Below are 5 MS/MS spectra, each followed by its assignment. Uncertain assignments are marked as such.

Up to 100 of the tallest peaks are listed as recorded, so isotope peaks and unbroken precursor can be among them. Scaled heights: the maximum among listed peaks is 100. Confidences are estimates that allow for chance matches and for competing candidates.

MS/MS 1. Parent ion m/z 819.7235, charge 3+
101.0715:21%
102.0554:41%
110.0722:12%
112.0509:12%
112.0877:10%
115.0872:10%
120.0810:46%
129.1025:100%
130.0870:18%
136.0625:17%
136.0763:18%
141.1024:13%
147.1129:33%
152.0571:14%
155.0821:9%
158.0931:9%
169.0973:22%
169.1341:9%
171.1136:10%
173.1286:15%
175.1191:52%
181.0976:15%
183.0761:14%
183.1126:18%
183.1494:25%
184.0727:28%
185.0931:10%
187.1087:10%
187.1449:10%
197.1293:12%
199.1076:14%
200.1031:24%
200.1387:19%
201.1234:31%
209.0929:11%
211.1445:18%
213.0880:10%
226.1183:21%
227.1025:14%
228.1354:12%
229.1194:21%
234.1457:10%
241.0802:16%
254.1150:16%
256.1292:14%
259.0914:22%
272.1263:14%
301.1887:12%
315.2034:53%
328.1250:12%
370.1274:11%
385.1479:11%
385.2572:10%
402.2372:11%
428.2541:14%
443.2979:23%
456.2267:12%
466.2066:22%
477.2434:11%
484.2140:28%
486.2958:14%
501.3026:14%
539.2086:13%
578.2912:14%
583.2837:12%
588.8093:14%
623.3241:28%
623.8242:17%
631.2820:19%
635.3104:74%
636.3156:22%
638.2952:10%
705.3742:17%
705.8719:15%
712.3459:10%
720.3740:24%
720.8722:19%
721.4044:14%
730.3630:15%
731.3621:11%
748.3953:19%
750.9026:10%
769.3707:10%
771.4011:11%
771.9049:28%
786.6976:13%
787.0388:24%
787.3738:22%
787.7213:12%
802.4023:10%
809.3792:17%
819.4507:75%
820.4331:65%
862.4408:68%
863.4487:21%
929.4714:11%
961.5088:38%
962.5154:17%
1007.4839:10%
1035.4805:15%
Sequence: GGS(+79.97)GSGVFVGAAQNNLVNIGTSTNR [toss-up] or GGSGS(+79.97)GVFVGAAQNNLVNIGTSTNR [toss-up]
Neutral mass: 2456.149 Da
Fragment assignments for the leading candidate: immonium Q (101.0715), immonium R-17 (112.0877), immonium F (120.0810), y1-17 (158.0931), y1 (175.1191), b3-98 (184.0727), internal GAA (200.1031), internal VGA (228.1354), b5-98 (328.1250), b6-98 (385.1479), y4 (477.2434), b7-98 (484.2140), y5 (578.2912), b8-98 (631.2820), y6 (635.3104), y6+i (636.3156), y7 (748.3953), y8 (862.4408), y8+i (863.4487), y9 (961.5088), y9+i (962.5154)

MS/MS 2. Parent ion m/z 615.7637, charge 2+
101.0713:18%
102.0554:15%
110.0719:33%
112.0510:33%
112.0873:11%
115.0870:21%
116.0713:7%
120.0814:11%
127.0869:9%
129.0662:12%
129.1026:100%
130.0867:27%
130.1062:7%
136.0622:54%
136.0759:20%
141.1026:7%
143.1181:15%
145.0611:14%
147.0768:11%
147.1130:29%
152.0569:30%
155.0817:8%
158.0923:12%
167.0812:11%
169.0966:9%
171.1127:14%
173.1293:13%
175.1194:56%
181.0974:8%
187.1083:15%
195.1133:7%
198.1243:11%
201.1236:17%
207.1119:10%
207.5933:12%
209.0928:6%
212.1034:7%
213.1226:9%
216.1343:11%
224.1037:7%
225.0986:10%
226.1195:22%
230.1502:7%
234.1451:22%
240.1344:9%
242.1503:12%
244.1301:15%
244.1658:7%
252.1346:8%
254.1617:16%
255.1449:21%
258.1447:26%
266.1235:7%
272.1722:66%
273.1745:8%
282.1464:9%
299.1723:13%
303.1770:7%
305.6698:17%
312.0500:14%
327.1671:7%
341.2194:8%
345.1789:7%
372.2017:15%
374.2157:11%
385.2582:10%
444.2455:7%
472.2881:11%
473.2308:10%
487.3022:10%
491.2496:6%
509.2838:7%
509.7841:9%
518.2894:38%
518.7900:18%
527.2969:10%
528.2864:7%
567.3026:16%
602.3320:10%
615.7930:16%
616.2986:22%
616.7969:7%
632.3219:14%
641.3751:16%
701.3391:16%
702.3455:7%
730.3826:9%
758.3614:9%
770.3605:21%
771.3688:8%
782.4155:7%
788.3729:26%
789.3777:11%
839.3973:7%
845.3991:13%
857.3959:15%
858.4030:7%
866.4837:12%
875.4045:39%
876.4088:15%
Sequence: SGLSSS(+79.97)C(+57.02)SLPR [very likely] or SGLSS(+79.97)SC(+57.02)SLPR [long shot]
Mods: phosphorylation on S6 and carbamidomethylation on C7 | Calculated monoisotopic mass: 1229.5112 Da | Precursor error: +1.4 ppm | Bonds covered: 8 of 10 | Neutral mass: 1229.513 Da | Order not shown by the fragments: S1-G2, S5-S6
Fragment assignments for the leading candidate: immonium R-17 (112.0873), b2 (145.0611), y1-17 (158.0923), y1 (175.1194), a3 (230.1502), b3-18 (240.1344), y2-18 (254.1617), y2-17 (255.1449), b3 (258.1447), y2 (272.1722), y2+i (273.1745), b4-18 (327.1671), b4 (345.1789), y3 (385.2582), y4 (472.2881), y5 (632.3219), y6-98 (701.3391), y6-98+i (702.3455), y7-98 (788.3729), y7-98+i (789.3777), y8-98 (875.4045), y8-98+i (876.4088)

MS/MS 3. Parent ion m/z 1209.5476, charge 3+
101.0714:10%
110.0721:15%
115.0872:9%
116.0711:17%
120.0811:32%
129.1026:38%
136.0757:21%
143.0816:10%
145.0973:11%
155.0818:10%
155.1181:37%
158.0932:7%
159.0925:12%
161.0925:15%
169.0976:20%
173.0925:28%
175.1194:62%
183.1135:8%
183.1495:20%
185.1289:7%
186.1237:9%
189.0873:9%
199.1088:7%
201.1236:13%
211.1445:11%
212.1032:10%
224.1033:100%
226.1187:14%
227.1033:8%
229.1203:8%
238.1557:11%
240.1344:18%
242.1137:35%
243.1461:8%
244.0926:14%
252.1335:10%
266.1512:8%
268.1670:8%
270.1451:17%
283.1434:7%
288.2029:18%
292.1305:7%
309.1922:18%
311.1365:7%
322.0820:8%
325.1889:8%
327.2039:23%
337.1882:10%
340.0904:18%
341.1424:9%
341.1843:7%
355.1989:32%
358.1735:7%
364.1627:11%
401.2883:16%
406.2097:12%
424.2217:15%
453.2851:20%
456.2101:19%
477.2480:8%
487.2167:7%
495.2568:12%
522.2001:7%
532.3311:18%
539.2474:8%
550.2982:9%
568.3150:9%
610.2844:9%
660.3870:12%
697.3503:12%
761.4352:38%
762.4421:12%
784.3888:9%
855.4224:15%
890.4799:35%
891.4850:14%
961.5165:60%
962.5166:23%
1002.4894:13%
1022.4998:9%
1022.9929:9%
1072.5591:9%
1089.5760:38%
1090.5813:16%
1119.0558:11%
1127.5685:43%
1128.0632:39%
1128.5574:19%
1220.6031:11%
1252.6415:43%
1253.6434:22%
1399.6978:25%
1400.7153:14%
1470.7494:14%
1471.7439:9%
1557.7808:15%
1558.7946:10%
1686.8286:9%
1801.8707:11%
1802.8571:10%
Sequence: ATS(+79.97)ISADSMDQWPLGGKDESAFYQAETQMLIR [very likely]
Mods: phosphorylation on S3 | Calculated monoisotopic mass: 3625.6106 Da | Precursor error: +2.9 ppm | Bonds covered: 20 of 31 | Neutral mass: 3625.621 Da | Order not shown by the fragments: A1-T2, I4-Q11, P13-L14, G15-K17
Fragment assignments: immonium Q (101.0714), immonium F (120.0811), immonium Y (136.0757), a2 (145.0973), b2-18 (155.0818), y1-17 (158.0932), immonium W (159.0925), b2 (173.0925), y1 (175.1194), internal IS-18 (183.1135), internal PL-28 (183.1495), internal GK (186.1237), internal IS (201.1236), internal PL (211.1445), b3-98 (242.1137), internal GGK (243.1461), internal DQ (244.0926), internal PLG (268.1670), internal FY-28 (283.1434), y2 (288.2029), internal YQ (292.1305), internal FY (311.1365), b3-18 (322.0820), internal PLGG (325.1889), b3 (340.0904), b4-98 (355.1989), internal GGKD (358.1735), y3 (401.2883), internal PLGGK (453.2851), b5-18 (522.2001), y4 (532.3311), internal PLGGKD (568.3150), y5 (660.3870), y6 (761.4352), y6+i (762.4421), y7 (890.4799), y7+i (891.4850), y8 (961.5165), y8+i (962.5166), y18^2 (1022.4998), y18^2+i (1022.9929), y9-17 (1072.5591), y9 (1089.5760), y9+i (1090.5813), y20-17^2 (1119.0558), y20^2 (1127.5685), y20^2+i (1128.0632), y20^2+2i (1128.5574), y21^2 (1220.6031), y10 (1252.6415), y10+i (1253.6434), y11 (1399.6978), y11+i (1400.7153), y12 (1470.7494), y12+i (1471.7439), y13 (1557.7808), y13+i (1558.7946), y14 (1686.8286), y15 (1801.8707), y15+i (1802.8571)

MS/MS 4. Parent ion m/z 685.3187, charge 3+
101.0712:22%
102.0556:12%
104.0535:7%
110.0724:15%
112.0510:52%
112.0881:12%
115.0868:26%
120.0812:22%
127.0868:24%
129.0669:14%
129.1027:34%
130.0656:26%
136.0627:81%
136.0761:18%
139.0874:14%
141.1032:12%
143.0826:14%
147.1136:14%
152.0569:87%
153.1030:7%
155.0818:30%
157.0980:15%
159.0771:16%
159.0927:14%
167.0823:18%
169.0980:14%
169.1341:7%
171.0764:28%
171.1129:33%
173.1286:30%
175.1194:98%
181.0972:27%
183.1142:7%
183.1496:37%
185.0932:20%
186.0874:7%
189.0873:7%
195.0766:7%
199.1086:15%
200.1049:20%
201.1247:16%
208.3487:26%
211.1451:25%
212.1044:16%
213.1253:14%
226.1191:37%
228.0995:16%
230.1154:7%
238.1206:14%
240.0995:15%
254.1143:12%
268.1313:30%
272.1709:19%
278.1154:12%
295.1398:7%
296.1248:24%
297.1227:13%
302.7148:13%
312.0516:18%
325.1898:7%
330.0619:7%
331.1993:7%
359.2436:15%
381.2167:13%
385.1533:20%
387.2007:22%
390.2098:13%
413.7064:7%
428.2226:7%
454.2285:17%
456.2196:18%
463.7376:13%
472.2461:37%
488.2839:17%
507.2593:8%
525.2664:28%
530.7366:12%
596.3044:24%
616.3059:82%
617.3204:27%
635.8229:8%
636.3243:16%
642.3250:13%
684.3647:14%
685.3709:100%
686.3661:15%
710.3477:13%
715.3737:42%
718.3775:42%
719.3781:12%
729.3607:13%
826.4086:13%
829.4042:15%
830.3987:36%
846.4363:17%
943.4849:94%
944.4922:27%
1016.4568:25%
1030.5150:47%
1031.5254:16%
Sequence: TSTS(+79.97)IAANPTSPQTEEAIR [toss-up] or TST(+79.97)SIAANPTSPQTEEAIR [long shot] or TS(+79.97)TSIAANPTSPQTEEAIR [long shot] or TSTSIAANPT(+79.97)SPQTEEAIR [long shot]
Neutral mass: 2052.934 Da
Fragment assignments for the leading candidate: immonium Q (101.0712), immonium E (102.0556), immonium R-17 (112.0881), b2-18 (171.0764), y1 (175.1194), b2 (189.0873), y3 (359.2436), y8-17^2 (463.7376), y8^2 (472.2461), y4 (488.2839), y5 (617.3204), y6 (718.3775), y6+i (719.3781), y7-17 (829.4042), y7 (846.4363), y8 (943.4849), y8+i (944.4922), y9 (1030.5150), y9+i (1031.5254)

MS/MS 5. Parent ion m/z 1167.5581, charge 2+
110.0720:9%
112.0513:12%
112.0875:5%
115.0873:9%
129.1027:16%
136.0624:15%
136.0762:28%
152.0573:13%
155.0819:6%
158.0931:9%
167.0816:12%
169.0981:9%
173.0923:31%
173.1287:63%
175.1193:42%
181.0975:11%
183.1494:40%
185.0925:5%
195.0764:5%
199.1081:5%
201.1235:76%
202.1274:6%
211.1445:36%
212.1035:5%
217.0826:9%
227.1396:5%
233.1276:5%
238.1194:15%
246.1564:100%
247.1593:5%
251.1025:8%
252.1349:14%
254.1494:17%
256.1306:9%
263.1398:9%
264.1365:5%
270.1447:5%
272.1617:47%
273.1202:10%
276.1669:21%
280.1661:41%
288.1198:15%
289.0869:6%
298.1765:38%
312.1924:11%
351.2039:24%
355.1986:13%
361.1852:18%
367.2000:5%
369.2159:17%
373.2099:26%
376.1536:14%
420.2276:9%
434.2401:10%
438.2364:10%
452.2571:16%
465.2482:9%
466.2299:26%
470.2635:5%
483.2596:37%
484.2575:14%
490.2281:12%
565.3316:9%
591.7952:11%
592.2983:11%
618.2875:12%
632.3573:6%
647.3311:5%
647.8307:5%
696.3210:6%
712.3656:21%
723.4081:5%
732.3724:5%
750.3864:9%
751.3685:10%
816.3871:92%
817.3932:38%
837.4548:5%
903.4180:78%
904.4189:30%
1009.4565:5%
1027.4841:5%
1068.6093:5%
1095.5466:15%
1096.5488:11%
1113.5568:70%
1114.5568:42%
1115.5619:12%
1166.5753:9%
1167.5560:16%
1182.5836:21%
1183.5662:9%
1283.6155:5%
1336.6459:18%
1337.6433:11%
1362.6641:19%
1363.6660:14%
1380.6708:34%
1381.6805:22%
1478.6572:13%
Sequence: unknown
Neutral mass: 2333.102 Da

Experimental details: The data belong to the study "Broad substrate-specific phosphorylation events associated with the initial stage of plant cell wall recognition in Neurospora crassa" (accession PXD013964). Source organism: Neurospora crassa. The measurements were made on Q Exactive.